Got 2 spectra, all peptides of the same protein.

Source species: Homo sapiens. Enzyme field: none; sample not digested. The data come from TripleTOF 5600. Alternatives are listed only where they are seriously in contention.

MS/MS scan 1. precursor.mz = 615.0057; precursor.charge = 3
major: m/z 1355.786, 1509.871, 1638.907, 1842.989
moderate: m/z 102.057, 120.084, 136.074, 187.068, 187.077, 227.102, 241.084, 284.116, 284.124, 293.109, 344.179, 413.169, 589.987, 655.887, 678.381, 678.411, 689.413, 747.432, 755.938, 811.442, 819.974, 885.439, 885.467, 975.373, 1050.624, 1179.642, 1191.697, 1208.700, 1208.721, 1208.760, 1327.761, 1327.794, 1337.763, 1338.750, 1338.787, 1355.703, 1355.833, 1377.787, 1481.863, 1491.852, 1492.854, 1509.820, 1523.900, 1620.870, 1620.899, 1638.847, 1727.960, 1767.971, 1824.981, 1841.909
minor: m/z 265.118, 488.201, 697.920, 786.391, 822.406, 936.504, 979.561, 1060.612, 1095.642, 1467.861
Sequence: DLRRRLWVIFPGEEG (0.99)
Peaks accounted for: 1842.989 is precursor; 1638.907 is b13; 1355.786 is b10; 1509.871 is b12; 187.068 is y2-H2O; 1620.899 is b13-H2O; 811.442 is b13-NH3++; 819.974 is b13++; 1492.854 is b12-NH3; 1208.721 is b9; 1767.971 is b14; 1491.852 is b12-H2O; 678.411 is b10++; 1338.787 is b10-NH3; 284.124 is internal-PGE; 1191.697 is b9-NH3; 1337.763 is b10-H2O; 1727.960 is y14; 488.201 is y5; 1095.642 is b8; 979.561 is b7-NH3

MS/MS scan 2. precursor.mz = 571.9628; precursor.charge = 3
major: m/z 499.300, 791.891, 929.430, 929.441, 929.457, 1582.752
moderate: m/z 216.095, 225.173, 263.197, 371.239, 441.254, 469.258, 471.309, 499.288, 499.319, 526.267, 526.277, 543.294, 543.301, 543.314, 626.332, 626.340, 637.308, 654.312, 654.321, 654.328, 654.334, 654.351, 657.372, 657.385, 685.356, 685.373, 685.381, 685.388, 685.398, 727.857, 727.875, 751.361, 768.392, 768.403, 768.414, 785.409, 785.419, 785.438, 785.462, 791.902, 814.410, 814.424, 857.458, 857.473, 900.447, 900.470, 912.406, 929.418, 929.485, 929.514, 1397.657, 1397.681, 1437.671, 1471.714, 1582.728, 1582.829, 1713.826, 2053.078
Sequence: RITQWEDPRSQGQL (0.99)
Peaks accounted for: 929.441 is b7; 499.300 is b4; 791.891 is b13++; 1582.752 is b13; 685.381 is b5; 785.419 is y7; 768.403 is y7-NH3; 526.267 is internal-PRSQG; 814.424 is b6; 654.328 is internal-PRSQGQ; 727.857 is b12++; 371.239 is b3; 1397.681 is b11; 912.406 is b7-NH3; 900.447 is y8; 1437.671 is b12-NH3

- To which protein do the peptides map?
  E3 ubiquitin-protein ligase Itchy homolog (ITCH, Q96J02).

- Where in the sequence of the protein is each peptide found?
  RITQWEDPRSQGQL (462-475), DLRRRLWVIFPGEEG (572-586).

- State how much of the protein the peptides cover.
  29/903 residues (3%).